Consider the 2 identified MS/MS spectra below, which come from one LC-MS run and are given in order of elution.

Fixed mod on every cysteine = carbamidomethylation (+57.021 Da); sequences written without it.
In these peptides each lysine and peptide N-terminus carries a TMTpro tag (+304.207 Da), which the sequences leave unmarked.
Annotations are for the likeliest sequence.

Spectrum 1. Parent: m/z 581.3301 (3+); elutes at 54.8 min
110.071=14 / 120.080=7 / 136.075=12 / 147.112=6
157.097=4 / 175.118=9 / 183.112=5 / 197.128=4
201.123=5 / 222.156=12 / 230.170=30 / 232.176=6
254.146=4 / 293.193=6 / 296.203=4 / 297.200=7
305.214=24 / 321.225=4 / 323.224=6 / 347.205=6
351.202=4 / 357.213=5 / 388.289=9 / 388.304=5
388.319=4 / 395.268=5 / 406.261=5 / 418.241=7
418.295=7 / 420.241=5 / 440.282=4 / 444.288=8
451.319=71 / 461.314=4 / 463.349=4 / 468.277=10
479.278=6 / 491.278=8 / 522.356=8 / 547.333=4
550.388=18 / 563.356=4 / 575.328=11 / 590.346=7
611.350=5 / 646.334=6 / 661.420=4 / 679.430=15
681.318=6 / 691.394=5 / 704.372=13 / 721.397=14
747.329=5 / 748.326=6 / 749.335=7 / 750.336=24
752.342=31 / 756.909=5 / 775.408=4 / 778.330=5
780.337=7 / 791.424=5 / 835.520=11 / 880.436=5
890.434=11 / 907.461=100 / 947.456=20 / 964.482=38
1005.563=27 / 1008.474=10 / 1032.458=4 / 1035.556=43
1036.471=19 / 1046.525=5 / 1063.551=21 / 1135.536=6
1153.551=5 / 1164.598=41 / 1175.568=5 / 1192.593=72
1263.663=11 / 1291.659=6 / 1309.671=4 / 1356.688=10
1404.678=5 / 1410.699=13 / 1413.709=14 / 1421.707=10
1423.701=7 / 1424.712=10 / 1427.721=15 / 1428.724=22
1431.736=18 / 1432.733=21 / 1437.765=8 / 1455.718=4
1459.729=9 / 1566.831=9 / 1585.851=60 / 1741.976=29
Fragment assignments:
  305.214 cleaved tag
  451.319 y1
  461.314 b1
  550.388 y2
  575.328 precursor-H2O(3+)
  646.334 b9(2+)
  661.420 y3-H2O
  679.430 y3
  704.372 b3-NH3
  721.397 b3
  775.408 b4-NH3
  835.520 y5
  890.434 b5-NH3
  907.461 b5
  947.456 b6-NH3
  964.482 b6
  1035.556 a7
  1046.525 b7-NH3
  1063.551 b7
  1164.598 a8
  1175.568 b8-NH3
  1192.593 b8
  1263.663 y9-H2O
  1291.659 b9
  1741.976 precursor
Assignment: RMEADGVEVK 0.99

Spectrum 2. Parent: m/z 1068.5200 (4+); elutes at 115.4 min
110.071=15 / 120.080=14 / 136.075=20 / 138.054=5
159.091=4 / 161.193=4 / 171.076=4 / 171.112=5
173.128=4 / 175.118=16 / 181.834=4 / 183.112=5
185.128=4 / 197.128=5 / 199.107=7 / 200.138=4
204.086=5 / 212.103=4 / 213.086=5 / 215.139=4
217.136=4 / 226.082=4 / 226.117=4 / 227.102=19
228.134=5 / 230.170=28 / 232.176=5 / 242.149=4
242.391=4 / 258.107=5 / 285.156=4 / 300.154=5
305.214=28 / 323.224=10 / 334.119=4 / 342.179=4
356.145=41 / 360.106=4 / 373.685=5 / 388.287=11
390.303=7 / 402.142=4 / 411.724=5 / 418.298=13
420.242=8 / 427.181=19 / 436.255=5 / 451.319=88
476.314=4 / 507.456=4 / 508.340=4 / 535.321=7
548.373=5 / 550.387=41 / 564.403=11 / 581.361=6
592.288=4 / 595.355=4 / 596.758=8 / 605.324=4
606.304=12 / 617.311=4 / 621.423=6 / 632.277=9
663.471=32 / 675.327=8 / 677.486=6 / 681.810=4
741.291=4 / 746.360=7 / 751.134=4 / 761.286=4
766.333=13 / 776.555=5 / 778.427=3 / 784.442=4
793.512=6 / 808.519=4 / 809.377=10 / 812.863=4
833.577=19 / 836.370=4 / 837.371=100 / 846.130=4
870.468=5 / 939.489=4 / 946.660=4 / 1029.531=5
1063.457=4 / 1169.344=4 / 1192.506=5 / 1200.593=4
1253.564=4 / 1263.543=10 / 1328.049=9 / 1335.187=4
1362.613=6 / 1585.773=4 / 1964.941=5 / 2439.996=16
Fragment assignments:
  285.156 internal NIG
  300.154 internal EAV
  305.214 cleaved tag
  356.145 internal PEE
  420.242 b1
  427.181 internal APEE
  451.319 y1
  550.387 y2
  606.304 b3
  663.471 y3
  766.333 b4
  776.555 y4
  809.377 a5
  833.577 y5
  837.371 b5
  946.660 y6
  1063.457 b7
  1192.506 b8
  1263.543 b9
  1362.613 b10
  2439.996 b19
Assignment: DADCAPEEAVMIGDDCRDDVDGAQNIGMLGILVK 0.90

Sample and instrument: The sample material stems from Mus musculus. Sample conditions: material: chondrocytes; extract: total protein (unenriched); fraction: 10. Protein cleavage by trypsin. Instrument = Orbitrap Fusion Lumos.